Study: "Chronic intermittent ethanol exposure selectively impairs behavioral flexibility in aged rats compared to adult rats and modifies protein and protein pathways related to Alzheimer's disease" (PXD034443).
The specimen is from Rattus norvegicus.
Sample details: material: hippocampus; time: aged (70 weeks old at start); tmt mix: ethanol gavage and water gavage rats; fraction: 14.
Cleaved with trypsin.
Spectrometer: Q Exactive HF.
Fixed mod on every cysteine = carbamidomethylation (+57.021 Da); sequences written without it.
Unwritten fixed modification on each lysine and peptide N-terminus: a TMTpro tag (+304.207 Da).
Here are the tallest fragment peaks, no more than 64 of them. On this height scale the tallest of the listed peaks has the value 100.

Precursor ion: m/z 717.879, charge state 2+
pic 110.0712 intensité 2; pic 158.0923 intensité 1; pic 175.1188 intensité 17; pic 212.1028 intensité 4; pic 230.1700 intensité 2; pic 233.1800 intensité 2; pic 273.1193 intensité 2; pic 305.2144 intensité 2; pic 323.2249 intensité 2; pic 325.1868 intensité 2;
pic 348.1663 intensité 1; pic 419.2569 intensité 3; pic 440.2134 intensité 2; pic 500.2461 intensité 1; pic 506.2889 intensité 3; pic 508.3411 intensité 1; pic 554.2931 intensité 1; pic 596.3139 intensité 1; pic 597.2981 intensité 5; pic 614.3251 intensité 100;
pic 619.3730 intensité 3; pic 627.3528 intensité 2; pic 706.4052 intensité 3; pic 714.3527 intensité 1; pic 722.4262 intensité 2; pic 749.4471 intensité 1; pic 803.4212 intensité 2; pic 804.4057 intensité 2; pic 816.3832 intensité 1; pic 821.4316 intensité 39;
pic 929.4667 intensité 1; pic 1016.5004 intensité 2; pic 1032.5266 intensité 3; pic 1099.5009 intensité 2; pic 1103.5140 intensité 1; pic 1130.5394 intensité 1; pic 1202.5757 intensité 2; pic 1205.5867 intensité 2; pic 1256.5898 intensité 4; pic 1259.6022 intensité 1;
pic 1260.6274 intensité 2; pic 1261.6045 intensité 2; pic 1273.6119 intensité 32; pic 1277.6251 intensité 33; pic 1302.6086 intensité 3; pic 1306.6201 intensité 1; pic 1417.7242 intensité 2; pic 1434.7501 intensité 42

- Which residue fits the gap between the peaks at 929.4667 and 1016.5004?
  They sit 87.0337 apart, and that matches serine (S) (residue mass 87.0320).

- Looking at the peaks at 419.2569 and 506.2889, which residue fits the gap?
  Gap of 87.0320 observed, consistent with residue mass 87.0320 for serine (S).

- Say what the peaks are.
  [(175.1188, "y1 +R"), (614.3251, "y5"), (816.3832, "y7 +SD"), (929.4667, "y8 +L"), (1016.5004, "y9 +S"), (419.2569, "b1 +N"), (506.2889, "b2 +S"), (619.3730, "b3 +L"), (706.4052, "b4 +S"), (821.4316, "b5 +D"), (1032.5266, "b7 +PN"), (1260.6274, "b9 +ID"), (158.0923, "y1-17"), (273.1193, "y2-17"), (500.2461, "y4-17"), (596.3139, "y5-18"), (597.2981, "y5-17"), (803.4212, "b5-18"), (804.4057, "b5-17"), (1434.7501, "precursor"), (212.1028, "int. PN"), (325.1868, "int. PNI"), (440.2134, "int. DPNI"), (305.2144, "whole tag")]

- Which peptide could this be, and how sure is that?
  NSLSDPNIDR (prob. 99%)